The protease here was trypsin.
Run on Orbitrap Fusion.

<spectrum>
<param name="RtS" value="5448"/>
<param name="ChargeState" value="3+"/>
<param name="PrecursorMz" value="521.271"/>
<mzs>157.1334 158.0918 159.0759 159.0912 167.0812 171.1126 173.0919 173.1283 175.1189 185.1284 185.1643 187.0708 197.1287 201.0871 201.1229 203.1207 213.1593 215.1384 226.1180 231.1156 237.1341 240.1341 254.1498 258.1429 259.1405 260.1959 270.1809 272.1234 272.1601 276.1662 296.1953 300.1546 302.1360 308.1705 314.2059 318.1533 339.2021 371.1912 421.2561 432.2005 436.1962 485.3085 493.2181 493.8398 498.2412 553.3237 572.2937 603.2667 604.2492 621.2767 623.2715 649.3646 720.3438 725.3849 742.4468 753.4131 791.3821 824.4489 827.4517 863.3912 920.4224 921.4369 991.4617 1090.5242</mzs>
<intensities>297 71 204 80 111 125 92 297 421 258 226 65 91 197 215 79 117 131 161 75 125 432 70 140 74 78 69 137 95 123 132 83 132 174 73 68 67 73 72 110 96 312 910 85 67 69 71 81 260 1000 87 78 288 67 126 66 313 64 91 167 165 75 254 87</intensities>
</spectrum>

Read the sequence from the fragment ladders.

Converting the precursor at m/z 521.271 (3+) to neutral mass gives 1560.791 Da.

y ladder, starting at 19.018 for water plus a proton, read from the C-terminus:
y1 175.1189: +156.1011 = R
y2 276.1662: +101.0473 = T
y3 436.1962: +160.0300 = C(+57.02)
y4 493.2181: +57.0219 = G
y5 621.2767: +128.0586 = Q
y6 720.3438: +99.0671 = V
y7 791.3821: +71.0383 = A
y8 920.4224: +129.0403 = E
y9 991.4617: +71.0393 = A
y10 1090.5242: +99.0625 = V
MH+ minus the last y ion: 471.27 = an open gap

With a proton (1.007) as the starting point, the b ladder from the N-terminus reads:
b2 159.0759: +158.0686 = maybe A + S, or G + T; order not shown
b3 258.1429: +99.0670 = V

The complement of y 1090.5242 lies 214.14 from b 258.1429: maybe L/I + T; order not shown

What the steps support is [gap 158.0686]V[gap 214.14]VAEAVQGC[Carbamidomethyl]TR; they leave the rest open.

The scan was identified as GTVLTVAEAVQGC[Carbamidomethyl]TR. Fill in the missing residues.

Gap 158.0686 -> GT (158.069)
Gap 214.14 -> LT (214.132)
Its calculated mass is 1560.793 Da, and the precursor gives 1560.791.

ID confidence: very strong, 99%
Annotated peaks:
158.0918  y1-NH3+
159.0759  b2+
171.1126  int VA
173.0919  int AE-CO
173.1283  int TV-CO
175.1189  y1+
185.1643  int VL-CO
197.1287  int LT-H2O
201.0871  int AE
201.1229  int TV
213.1593  int VL
215.1384  int LT
240.1341  b3-H2O+
254.1498  int TVA-H2O
258.1429  b3+
259.1405  y2-NH3+
272.1234  int AEA
272.1601  int TVA
276.1662  y2+
296.1953  int TVL-H2O
300.1546  int VAE
302.1360  y5-H2O++
314.2059  int TVL
371.1912  int VAEA
436.1962  y3+
493.2181  y4+
603.2667  y5-H2O+
604.2492  y5-NH3+
621.2767  y5+
720.3438  y6+
753.4131  b8-H2O+
791.3821  y7+
824.4489  b9-H2O+
920.4224  y8+
991.4617  y9+
1090.5242  y10+